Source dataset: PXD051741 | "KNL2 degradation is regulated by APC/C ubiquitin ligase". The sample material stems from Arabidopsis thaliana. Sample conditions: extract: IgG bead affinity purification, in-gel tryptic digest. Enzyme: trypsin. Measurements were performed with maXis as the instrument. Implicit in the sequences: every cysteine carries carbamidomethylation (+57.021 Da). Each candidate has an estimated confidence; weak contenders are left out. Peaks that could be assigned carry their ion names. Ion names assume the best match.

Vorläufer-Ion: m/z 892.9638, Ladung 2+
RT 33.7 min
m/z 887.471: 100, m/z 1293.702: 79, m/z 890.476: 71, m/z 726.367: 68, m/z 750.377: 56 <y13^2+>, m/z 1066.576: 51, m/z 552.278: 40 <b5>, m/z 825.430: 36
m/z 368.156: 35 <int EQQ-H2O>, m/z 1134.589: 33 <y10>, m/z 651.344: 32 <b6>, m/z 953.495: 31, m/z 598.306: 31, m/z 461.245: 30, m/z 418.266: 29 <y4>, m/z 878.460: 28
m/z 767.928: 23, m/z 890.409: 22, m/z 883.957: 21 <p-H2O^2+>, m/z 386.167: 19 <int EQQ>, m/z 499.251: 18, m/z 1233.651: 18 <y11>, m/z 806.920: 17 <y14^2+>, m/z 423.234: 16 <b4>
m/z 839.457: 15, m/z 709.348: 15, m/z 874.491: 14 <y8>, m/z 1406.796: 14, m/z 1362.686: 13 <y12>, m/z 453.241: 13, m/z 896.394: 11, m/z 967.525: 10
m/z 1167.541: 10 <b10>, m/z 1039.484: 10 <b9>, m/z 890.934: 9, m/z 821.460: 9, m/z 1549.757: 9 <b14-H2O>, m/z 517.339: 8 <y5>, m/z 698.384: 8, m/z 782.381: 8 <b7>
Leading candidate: TAIHEVMEQQTVSIAK - 99%
Mods: none; Chemical formula: C76H129N21O26S; Precursor error: -0.4 ppm; Cleavages seen: 11 of 15; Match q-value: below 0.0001; Protein match: DNA replication licensing factor MCM7 (MCM7, P43299); Location: 451-466; Species: Arabidopsis thaliana; Residues whose order the peaks leave open: T1-A2, S13-K16